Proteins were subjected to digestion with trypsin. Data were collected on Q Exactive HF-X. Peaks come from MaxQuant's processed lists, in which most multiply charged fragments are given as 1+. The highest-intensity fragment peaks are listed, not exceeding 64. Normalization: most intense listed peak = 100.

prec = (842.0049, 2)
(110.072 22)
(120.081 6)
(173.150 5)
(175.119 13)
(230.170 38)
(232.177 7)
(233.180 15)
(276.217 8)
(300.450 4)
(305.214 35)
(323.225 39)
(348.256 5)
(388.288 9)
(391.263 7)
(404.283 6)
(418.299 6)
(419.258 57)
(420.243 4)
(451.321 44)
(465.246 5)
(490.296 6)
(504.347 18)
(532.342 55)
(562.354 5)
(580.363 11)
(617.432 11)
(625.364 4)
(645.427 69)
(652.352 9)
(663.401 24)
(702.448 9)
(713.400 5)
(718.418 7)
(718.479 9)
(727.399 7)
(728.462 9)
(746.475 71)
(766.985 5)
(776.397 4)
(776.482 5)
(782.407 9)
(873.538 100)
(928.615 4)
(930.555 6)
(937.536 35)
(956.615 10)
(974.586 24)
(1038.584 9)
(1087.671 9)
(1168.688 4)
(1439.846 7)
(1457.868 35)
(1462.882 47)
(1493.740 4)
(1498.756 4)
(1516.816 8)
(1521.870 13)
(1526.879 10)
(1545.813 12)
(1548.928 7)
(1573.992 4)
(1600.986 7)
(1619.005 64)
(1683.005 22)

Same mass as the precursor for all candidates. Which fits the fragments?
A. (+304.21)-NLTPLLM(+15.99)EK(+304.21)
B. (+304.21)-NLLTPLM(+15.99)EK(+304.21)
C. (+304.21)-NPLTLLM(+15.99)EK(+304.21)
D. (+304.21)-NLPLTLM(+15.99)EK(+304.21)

It is B, (+304.21)-NLLTPLM(+15.99)EK(+304.21).

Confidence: 99%
Fragment matches: intact tag 305.214, a1 391.263, b1 419.258, y1 451.321, a2 504.347, b2 532.342, y2-H2O 562.354, y2 580.363, a3 617.432, b3 645.427, y3-CH4SO 663.401, a4 718.479, y3 727.399, b4-H2O 728.462, b4 746.475, y4-CH4SO 776.482, y5-CH4SO 873.538, a6 928.615, y5 937.536, b6 956.615, y6-CH4SO 974.586, y6 1038.584, y7-CH4SO 1087.671, b8-CH4SO 1168.688, precursor 1683.005